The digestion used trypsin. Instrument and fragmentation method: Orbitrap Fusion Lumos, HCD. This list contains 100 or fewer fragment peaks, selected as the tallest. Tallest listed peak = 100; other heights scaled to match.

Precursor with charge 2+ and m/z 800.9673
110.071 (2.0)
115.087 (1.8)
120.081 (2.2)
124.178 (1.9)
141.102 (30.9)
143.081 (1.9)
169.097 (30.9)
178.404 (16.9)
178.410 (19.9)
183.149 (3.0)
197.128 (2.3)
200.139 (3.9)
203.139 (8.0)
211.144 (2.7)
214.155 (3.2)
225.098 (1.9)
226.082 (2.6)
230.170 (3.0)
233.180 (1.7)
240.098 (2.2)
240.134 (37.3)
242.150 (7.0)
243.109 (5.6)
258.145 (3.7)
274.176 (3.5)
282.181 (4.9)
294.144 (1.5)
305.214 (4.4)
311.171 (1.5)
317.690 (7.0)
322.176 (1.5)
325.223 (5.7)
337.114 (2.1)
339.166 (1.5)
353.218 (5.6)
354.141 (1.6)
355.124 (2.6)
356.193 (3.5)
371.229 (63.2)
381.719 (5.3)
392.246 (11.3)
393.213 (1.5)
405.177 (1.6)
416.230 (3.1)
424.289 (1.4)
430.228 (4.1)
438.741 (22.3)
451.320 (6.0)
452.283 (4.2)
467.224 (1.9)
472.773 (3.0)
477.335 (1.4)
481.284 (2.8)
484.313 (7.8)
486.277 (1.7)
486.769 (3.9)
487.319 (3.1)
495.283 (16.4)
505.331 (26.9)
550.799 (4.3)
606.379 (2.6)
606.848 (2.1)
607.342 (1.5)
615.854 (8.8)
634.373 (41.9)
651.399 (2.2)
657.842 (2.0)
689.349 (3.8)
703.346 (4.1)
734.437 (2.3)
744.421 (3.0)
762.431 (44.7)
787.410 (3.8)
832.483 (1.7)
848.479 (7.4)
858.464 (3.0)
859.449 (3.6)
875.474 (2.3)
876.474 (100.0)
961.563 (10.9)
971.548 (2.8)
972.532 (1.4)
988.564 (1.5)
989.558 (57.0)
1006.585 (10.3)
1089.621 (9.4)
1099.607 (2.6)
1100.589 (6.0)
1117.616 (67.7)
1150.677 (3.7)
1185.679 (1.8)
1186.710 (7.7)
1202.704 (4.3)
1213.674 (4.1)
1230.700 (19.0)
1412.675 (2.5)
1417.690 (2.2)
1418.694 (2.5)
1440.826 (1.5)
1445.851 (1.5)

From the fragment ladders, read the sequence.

Neutral mass 1599.920 Da (precursor m/z 800.9673, 2+).

Series: y; read from: C-terminus; start: water plus a proton (19.018):
y2 203.139: +184.121 = a gap (could be A + L/I, in either order)
y3 274.176: +71.037 = A
y4 371.229: +97.053 = P
y5 484.313: +113.084 = L/I
Gap between the last y ion and the whole peptide (MH+): 1116.61 = a gap of unknown composition

In the b series, reading runs from the N-terminus and begins at a proton (1.007):
b1 392.246: +391.239 = S with the terminal +304.21
b2 505.331: +113.085 = L/I
b3 634.373: +129.042 = E
b4 762.431: +128.058 = Q
b5 876.474: +114.043 = N
b6 989.558: +113.084 = L/I
b7 1117.616: +128.058 = Q
b8 1230.700: +113.084 = L/I

These steps get as far as (tmtpro)-SLEQNLQLPA<184.121>, leaving the gaps open. Read L as L or I.

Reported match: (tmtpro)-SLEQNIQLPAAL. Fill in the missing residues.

The gap of 184.121 is AL, calculated 184.121.
Peptide mass: 1599.916 Da (calculated).

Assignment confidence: 99%
Marked peaks: 876.474 [b5], 1117.616 [b7], 371.229 [y4], 989.558 [b6], 762.431 [b4], 634.373 [b3], 240.134 [internal-PAA], 141.102 [internal-PA-CO], 169.097 [internal-PA], 505.331 [b2], 1230.700 [b8], 392.246 [b1], 961.563 [a6], 1089.621 [a7], 203.139 [y2], 484.313 [y5], 848.479 [a5], 242.150 [internal-IQ], 1100.589 [b7-NH3], 243.109 [internal-QN], 353.218 [y4-H2O], 282.181 [internal-LPA], 305.214 [intact tag], 1202.704 [a8], 452.283 [internal-IQLP], 1213.674 [b8-NH3], 859.449 [b5-NH3], 356.193 [internal-QNI], 274.176 [y3], 214.155 [internal-IQ-CO], 487.319 [b2-H2O], 858.464 [b5-H2O], 183.149 [internal-LP-CO], 744.421 [b4-H2O], 971.548 [b6-H2O], 211.144 [internal-LP], 1099.607 [b7-H2O], 606.379 [a3], 734.437 [a4], 143.081 [internal-AA], 115.087 [internal-AA-CO], 972.532 [b6-NH3], 477.335 [a2]